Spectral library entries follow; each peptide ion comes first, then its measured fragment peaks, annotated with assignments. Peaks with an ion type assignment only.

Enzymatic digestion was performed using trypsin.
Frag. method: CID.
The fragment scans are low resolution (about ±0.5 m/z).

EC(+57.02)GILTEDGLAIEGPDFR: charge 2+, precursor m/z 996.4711
(591.2 999) = y5+, (720.2 665) = y6+, (833.3 891) = y7+
(834.5 565) = y7+ isotope, (904.3 831) = y8+, (905.2 222) = y8+ isotope
(918.4 351) = b8+, (1070.4 211) = b10-H2O+, (1074.4 445) = y10+
(1159.4 327) = b11+, (1189.4 317) = y11+, (1272.5 221) = b12+
(1401.5 335) = b13+, (1419.6 548) = y13+
P(correct): 0.99

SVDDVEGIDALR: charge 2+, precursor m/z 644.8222
(359.2 101) = y3+, (474.2 287) = y4+, (475.2 48) = y4+ isotope
(488.2 58) = a5+, (498.2 97) = b5-H2O+, (516.2 88) = b5+
(627.2 999) = b6-H2O+, (628.1 267) = b6-H2O+ isotope, (635.5 363) = parent-H2O++
(773.4 384) = y7+, (774.4 70) = y7+ isotope, (797.5 110) = b8-H2O+
(815.4 170) = b8+, (872.5 78) = y8+, (987.5 64) = y9+
(1102.6 189) = y10+, (1103.6 56) = y10+ isotope, (1114.5 71) = b11+
P(correct): 0.99

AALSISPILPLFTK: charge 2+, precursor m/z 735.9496
(325.2 128) = b4-H2O+, (438.2 142) = b5-H2O+, (439.1 45) = b5-H2O+ isotope
(456.2 67) = b5+, (525.2 84) = b6-H2O+, (543.2 73) = b6+
(605.3 266) = y5+, (664.9 103) = y12++, (700.5 297) = y13++ or y6-H2O+
(726.9 305) = parent-H2O++, (814.6 42) = y7-NH3+, (848.5 104) = b9-H2O+
(849.5 40) = b9-H2O+ isotope, (866.4 78) = b9+, (928.5 494) = y8+
(929.6 233) = y8+ isotope, (945.6 52) = b10-H2O+, (1015.6 999) = y9+
(1016.7 281) = y9+ isotope, (1128.8 64) = y10+, (1215.7 127) = y11+
P(correct): 0.99